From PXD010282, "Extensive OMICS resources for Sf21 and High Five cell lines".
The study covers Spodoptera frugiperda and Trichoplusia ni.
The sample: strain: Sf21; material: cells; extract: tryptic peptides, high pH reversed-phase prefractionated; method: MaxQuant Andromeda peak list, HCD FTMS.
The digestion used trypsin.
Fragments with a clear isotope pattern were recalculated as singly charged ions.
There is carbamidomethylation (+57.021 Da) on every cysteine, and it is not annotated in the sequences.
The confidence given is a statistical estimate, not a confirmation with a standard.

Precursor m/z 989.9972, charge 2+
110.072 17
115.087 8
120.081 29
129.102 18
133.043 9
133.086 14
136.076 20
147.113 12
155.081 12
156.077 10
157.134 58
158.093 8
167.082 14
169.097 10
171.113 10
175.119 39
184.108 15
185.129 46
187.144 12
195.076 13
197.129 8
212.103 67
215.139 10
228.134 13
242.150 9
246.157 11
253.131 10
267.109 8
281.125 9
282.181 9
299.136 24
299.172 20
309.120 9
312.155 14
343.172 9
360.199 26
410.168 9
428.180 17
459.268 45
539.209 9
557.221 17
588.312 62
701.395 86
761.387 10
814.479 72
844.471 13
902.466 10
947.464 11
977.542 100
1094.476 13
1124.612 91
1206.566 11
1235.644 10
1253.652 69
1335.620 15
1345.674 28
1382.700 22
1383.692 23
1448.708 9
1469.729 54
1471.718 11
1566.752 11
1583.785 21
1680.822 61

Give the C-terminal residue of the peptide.
R, that is, arginine.

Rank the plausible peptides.
1. ALNPNSEEFYIIEVNAR [firm]

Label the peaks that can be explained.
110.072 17 n/a
115.087 8 n/a
120.081 29 imm(F)
129.102 18 n/a
133.043 9 n/a
133.086 14 n/a
136.076 20 imm(Y)
147.113 12 n/a
155.081 12 n/a
156.077 10 n/a
157.134 58 a2
158.093 8 y1-17
167.082 14 n/a
169.097 10 n/a
171.113 10 n/a
175.119 39 y1
184.108 15 int. NP-28
185.129 46 b2
187.144 12 n/a
195.076 13 n/a
197.129 8 n/a
212.103 67 int. NP
215.139 10 n/a
228.134 13 int. LN
242.150 9 n/a
246.157 11 y2
253.131 10 n/a
267.109 8 n/a
281.125 9 int. PNS-18
282.181 9 n/a
299.136 24 int. PNS
299.172 20 b3
309.120 9 n/a
312.155 14 n/a
343.172 9 y3-17
360.199 26 y3
410.168 9 n/a
428.180 17 int. PNSE
459.268 45 y4
539.209 9 n/a
557.221 17 int. PNSEE
588.312 62 y5
701.395 86 y6
761.387 10 n/a
814.479 72 y7
844.471 13 n/a
902.466 10 n/a
947.464 11 n/a
977.542 100 y8
1094.476 13 n/a
1124.612 91 y9
1206.566 11 n/a
1235.644 10 y10-18
1253.652 69 y10
1335.620 15 n/a
1345.674 28 n/a
1382.700 22 y11
1383.692 23 y11 13C
1448.708 9 n/a
1469.729 54 y12
1471.718 11 n/a
1566.752 11 y13-17
1583.785 21 y13
1680.822 61 y14

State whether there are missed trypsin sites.
It has none.

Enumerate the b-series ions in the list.
b2 and b3.

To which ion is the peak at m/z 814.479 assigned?
The peak at m/z 814.479 is the ion y7, which here means the last 7 residues (IIEVNAR), charge 1+.